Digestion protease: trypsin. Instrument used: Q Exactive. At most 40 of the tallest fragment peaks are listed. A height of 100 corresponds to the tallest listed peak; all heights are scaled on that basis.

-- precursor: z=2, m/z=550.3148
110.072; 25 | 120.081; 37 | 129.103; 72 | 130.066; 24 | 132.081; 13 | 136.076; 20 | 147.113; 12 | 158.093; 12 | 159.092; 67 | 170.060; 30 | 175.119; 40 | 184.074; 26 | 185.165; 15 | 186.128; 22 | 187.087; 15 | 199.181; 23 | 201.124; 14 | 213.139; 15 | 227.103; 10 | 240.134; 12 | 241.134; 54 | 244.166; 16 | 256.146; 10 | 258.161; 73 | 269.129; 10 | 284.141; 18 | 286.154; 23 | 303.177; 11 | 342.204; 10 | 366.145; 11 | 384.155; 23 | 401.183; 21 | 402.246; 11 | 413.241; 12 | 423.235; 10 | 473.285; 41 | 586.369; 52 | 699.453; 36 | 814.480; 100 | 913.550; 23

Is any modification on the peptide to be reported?
No, none to report.

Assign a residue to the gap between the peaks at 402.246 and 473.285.
gap=71.039; residue=alanine (A); residue mass=71.037

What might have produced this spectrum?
{"WVDILAVAGR": 0.99}

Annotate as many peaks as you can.
y1-NH3 158.093, imm. W 159.092, y1 175.119, a2 258.161, b2 286.154, y3 303.177, internal DIL 342.204, b3 401.183, y4 402.246, internal DILA 413.241, y5 473.285, y6 586.369, y7 699.453, y8 814.480, y9 913.550

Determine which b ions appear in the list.
b2 and b3.